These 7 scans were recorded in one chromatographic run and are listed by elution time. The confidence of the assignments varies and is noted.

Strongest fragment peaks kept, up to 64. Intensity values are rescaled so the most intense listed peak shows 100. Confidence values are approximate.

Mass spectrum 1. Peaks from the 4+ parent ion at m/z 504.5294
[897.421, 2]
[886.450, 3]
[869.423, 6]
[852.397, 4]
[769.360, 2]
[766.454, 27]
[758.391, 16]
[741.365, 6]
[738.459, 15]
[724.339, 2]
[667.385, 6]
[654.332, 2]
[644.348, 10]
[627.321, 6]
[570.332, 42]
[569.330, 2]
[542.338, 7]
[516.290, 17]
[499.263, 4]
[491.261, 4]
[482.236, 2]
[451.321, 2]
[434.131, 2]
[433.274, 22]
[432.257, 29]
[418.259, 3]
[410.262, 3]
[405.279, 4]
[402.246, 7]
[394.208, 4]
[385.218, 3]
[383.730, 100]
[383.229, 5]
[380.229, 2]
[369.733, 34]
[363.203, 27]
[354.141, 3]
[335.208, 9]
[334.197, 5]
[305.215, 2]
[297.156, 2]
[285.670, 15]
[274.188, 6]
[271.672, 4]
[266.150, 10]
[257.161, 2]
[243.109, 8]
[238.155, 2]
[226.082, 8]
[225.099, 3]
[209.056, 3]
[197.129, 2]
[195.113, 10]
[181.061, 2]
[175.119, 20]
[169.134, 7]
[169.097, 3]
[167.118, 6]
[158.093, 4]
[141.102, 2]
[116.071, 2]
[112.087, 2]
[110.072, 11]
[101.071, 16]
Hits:
1) (+304.21)-QHPVPPPAQNQNQVR at M+1 - 99%
Modified residues: a TMTpro tag on the N-terminus
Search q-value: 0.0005
Protein match: Zyxin (ZYX, Q15942)
Peak annotations: [(383.730, "b_4²⁺"), (570.332, "b_2"), (432.257, "b_5²⁺"), (766.454, "b_4"), (363.203, "internal PPPA"), (433.274, "b_1"), (175.119, "y_1"), (516.290, "y_4"), (101.071, "Imm-Q"), (758.391, "y_6"), (738.459, "a_4"), (285.670, "b_2²⁺"), (110.072, "Imm-H"), (266.150, "internal PPA"), (195.113, "internal PP"), (644.348, "y_5"), (243.109, "internal QN"), (542.338, "a_2"), (169.134, "internal PV-CO"), (402.246, "y_3"), (274.188, "y_2"), (627.321, "y_5-NH3"), (869.423, "y_7-NH3"), (741.365, "y_6-NH3"), (667.385, "b_3"), (167.118, "internal PP-CO"), (334.197, "b_3²⁺"), (158.093, "y_1-NH3"), (499.263, "y_4-NH3"), (405.279, "a_1"), (491.261, "internal PPPAQ"), (394.208, "internal PPAQ"), (886.450, "y_7"), (169.097, "internal PA"), (385.218, "y_3-NH3"), (257.161, "y_2-NH3"), (297.156, "internal PAQ"), (141.102, "internal PA-CO"), (112.087, "Imm-R-NH3"), (305.215, "whole tag"), (197.129, "internal PV")]

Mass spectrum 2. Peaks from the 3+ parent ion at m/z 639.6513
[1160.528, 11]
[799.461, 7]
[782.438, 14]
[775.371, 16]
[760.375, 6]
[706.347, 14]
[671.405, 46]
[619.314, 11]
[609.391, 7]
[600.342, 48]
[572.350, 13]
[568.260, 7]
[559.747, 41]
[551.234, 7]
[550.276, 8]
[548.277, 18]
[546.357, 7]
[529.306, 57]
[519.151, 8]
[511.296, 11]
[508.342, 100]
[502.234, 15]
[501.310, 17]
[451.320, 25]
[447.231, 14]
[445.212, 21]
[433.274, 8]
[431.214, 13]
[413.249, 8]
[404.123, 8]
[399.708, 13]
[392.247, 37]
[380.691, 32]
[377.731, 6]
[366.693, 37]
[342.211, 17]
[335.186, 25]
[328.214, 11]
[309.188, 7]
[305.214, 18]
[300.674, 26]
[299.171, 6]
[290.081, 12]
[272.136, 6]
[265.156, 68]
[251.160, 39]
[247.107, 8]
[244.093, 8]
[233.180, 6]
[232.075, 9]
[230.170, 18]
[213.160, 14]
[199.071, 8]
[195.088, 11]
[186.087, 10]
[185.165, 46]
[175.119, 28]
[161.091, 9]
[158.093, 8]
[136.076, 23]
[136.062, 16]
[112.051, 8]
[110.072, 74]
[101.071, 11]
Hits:
1) (+304.21)-SHAC(+57.02)ENDQYGK(+304.21) - 99%
Modified residues: a TMTpro tag on the N-terminus, carbamidomethylation on C4 and a TMTpro tag on K11
Precursor error: -1.2 ppm
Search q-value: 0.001
Protein match: Prolow-density lipoprotein receptor-related protein 1 (LRP1, Q07954)
Peak annotations: [(508.342, "y_2"), (110.072, "Imm-H"), (265.156, "b_2²⁺"), (529.306, "b_2"), (600.342, "b_3"), (671.405, "y_3"), (559.747, "b_7²⁺"), (392.247, "b_1"), (380.691, "b_4²⁺"), (300.674, "b_3²⁺"), (451.320, "y_1"), (136.076, "Imm-Y"), (445.212, "b_5²⁺"), (305.214, "whole tag"), (501.310, "a_2"), (502.234, "b_6²⁺"), (782.438, "y_4-NH3"), (572.350, "a_3"), (290.081, "internal C(+57.02)E"), (101.071, "Imm-Q"), (511.296, "b_2-H2O"), (232.075, "internal AC(+57.02)"), (244.093, "internal EN"), (519.151, "internal C(+57.02)END"), (404.123, "internal C(+57.02)EN"), (551.234, "b_7-NH3²⁺"), (799.461, "y_4"), (760.375, "b_4")]

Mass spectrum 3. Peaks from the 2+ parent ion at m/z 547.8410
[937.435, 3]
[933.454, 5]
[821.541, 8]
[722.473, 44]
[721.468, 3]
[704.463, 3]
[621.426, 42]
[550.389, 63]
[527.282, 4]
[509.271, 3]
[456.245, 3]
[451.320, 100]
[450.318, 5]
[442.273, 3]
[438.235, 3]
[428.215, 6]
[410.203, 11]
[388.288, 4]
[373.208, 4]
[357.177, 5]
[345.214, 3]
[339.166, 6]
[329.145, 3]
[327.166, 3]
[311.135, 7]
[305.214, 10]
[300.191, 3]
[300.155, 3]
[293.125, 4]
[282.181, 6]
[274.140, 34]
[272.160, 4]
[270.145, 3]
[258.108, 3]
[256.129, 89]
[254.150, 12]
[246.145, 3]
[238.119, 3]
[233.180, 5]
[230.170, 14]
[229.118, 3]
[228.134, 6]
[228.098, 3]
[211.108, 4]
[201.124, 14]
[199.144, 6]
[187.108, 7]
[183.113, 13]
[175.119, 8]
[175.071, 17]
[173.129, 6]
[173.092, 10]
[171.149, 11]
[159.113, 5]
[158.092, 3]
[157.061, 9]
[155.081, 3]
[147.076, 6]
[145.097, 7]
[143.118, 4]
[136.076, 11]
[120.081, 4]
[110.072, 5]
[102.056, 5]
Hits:
1) SSVVTAVK(+304.21) - 99%
Modified residues: a TMTpro tag on K8
Precursor error: +0.6 ppm
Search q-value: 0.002
Protein match: Cullin-associated NEDD8-dissociated protein 1 (CAND1, Q86VP6)
Peak annotations: [(451.320, "y_1"), (256.129, "b_3-H2O"), (550.389, "y_2"), (722.473, "y_4"), (621.426, "y_3"), (274.140, "b_3"), (175.071, "b_2"), (201.124, "internal VT"), (183.113, "internal VT-H2O"), (254.150, "internal VTA-H2O"), (171.149, "internal VV-CO"), (305.214, "whole tag"), (173.092, "internal TA"), (157.061, "b_2-H2O"), (821.541, "y_5"), (187.108, "internal SV"), (145.097, "internal TA-CO"), (147.076, "a_2"), (173.129, "internal VT-CO"), (199.144, "internal VV"), (282.181, "internal VVT-H2O"), (159.113, "internal SV-CO"), (527.282, "b_6-H2O"), (272.160, "internal VTA"), (373.208, "b_4"), (300.191, "internal VVT"), (456.245, "b_5-H2O"), (345.214, "a_4"), (155.081, "internal TA-H2O"), (246.145, "a_3"), (704.463, "y_4-H2O")]

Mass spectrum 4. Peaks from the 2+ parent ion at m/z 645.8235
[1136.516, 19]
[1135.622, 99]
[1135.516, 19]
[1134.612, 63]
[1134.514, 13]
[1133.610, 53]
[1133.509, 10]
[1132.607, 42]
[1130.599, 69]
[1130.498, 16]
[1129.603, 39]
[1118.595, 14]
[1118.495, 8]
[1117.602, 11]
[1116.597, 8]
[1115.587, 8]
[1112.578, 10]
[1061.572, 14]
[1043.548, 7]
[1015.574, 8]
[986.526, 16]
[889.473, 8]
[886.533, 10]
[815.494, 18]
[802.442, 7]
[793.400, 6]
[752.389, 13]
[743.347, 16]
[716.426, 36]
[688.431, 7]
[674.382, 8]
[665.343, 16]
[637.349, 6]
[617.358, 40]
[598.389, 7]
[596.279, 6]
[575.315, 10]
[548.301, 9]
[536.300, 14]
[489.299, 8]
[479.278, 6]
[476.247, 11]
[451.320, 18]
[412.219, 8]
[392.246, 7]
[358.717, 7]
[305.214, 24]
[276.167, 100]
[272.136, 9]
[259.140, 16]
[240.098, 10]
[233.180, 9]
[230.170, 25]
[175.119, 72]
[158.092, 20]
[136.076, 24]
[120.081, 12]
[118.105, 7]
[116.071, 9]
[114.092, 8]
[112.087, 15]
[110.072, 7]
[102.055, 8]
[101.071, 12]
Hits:
1) (+304.21)-NEFGYSNR - 70%
Peak annotations: [(175.119, "y_1"), (305.214, "whole tag"), (136.076, "Imm-Y"), (158.092, "y_1-NH3"), (743.347, "y_6"), (112.087, "Imm-R-NH3"), (752.389, "b_4"), (120.081, "Imm-F"), (548.301, "b_2"), (272.136, "y_2-NH3"), (102.055, "Imm-E"), (596.279, "y_5")]

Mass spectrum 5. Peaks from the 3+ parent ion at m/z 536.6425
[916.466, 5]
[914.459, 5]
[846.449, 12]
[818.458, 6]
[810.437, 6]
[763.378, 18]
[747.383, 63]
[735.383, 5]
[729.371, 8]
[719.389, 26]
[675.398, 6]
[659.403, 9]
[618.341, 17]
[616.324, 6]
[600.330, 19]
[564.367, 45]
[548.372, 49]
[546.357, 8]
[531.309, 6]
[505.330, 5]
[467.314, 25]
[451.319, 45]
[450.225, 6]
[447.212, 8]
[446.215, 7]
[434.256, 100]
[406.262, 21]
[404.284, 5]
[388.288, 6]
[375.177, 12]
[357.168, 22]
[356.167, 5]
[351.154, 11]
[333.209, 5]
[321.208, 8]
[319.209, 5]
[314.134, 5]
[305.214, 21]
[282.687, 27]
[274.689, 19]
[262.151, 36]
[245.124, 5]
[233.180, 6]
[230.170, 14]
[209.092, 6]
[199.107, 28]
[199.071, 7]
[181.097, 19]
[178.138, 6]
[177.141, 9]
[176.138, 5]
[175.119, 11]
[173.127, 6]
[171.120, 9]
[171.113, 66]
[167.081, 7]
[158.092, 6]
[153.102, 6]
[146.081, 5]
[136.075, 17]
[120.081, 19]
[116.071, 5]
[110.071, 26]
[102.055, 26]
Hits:
1) (+304.21)-EPSEVPTP(+15.99)K(+304.21) - 70%
Peak annotations: [(434.256, "b_1"), (747.383, "b_4"), (451.319, "y_1"), (564.367, "y_2"), (282.687, "y_2²⁺"), (102.055, "Imm-E"), (719.389, "a_4"), (406.262, "a_1"), (305.214, "whole tag"), (600.330, "b_3-H2O"), (618.341, "b_3"), (846.449, "b_5"), (546.357, "y_2-H2O"), (729.371, "b_4-H2O"), (818.458, "a_5"), (531.309, "b_2"), (333.209, "y_3²⁺"), (314.134, "internal PSE")]

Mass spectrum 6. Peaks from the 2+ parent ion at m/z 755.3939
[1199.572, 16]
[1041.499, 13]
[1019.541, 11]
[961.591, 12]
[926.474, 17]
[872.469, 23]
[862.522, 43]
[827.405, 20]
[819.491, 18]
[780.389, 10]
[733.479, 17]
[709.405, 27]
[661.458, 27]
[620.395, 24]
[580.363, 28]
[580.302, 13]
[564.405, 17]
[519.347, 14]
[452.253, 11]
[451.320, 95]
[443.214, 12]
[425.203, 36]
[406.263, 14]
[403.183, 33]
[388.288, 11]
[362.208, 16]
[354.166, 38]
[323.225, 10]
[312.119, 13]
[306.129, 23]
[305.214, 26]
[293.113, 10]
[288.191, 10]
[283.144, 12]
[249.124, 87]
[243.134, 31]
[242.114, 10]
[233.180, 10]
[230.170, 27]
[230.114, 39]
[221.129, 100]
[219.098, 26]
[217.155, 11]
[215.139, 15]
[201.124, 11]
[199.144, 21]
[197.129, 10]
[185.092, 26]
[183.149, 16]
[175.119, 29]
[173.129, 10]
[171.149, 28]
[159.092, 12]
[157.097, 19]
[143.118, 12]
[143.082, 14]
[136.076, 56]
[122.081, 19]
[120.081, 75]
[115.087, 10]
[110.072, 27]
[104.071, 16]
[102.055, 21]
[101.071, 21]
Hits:
1) TFLEFYEEK(+304.21) - 99%
Modified residues: a TMTpro tag on K9
Precursor error: +0.6 ppm
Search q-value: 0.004
Protein match: mRNA cap guanine-N(7) methyltransferase (RNMT, O43148)
Peak annotations: [(221.129, "a_2"), (451.320, "y_1"), (249.124, "b_2"), (120.081, "Imm-F"), (136.076, "Imm-Y"), (580.363, "y_2"), (709.405, "y_3"), (305.214, "whole tag"), (872.469, "y_4"), (102.055, "Imm-E"), (362.208, "b_3"), (1019.541, "y_5")]

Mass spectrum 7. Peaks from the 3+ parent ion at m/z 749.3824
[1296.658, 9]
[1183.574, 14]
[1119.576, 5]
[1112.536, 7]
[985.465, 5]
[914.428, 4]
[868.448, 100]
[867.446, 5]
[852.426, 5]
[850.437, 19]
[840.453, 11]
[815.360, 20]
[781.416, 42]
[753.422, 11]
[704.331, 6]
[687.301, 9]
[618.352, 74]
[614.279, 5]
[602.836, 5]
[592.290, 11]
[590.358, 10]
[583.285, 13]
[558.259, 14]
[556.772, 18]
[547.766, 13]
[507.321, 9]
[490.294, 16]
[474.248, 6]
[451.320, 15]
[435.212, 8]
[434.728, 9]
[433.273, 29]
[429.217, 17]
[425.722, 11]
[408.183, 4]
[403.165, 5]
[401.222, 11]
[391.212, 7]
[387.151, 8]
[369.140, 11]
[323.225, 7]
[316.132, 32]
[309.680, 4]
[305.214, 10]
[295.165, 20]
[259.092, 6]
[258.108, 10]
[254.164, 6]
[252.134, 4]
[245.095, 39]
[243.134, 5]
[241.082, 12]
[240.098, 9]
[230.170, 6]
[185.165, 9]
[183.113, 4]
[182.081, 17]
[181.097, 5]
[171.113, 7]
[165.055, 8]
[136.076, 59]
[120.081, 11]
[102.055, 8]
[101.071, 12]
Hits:
1) (+304.21)-QGQYSPM(+15.99)AIEEQVAVIY - 98%
Modified residues: a TMTpro tag on the N-terminus and oxidation on M7
Precursor error: -0.3 ppm
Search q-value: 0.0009
Protein match: ATP synthase F(1) complex subunit alpha, mitochondrial (ATP5F1A, P25705)
Peak annotations: [(868.448, "b_5"), (618.352, "b_3"), (136.076, "Imm-Y"), (781.416, "b_4"), (245.095, "internal PM(+15.99)"), (316.132, "internal PM(+15.99)A"), (433.273, "b_1"), (295.165, "y_2"), (850.437, "b_5-H2O"), (182.081, "y_1"), (429.217, "internal PM(+15.99)AI"), (490.294, "b_2"), (1183.574, "b_8"), (558.259, "internal PM(+15.99)AIE"), (101.071, "Imm-Q"), (241.082, "internal EE-H2O"), (840.453, "a_5"), (369.140, "internal EEQ-H2O"), (753.422, "a_4"), (590.358, "a_3"), (305.214, "whole tag"), (258.108, "internal EQ"), (1296.658, "b_9"), (240.098, "internal EQ-H2O"), (687.301, "internal PM(+15.99)AIEE"), (102.055, "Imm-E"), (387.151, "internal EEQ"), (1112.536, "b_7"), (171.113, "internal VA"), (259.092, "internal EE"), (243.134, "internal IE"), (1119.576, "b_8-CH4SO"), (403.165, "internal SPM(+15.99)A")]

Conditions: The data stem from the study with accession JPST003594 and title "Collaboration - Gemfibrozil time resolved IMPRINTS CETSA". The sample was obtained from Homo sapiens. Experimental condition: strain: PC3; fraction: 5. Digested with trypsin. Acquisition details: instrument Q Exactive, fragmentation HCD.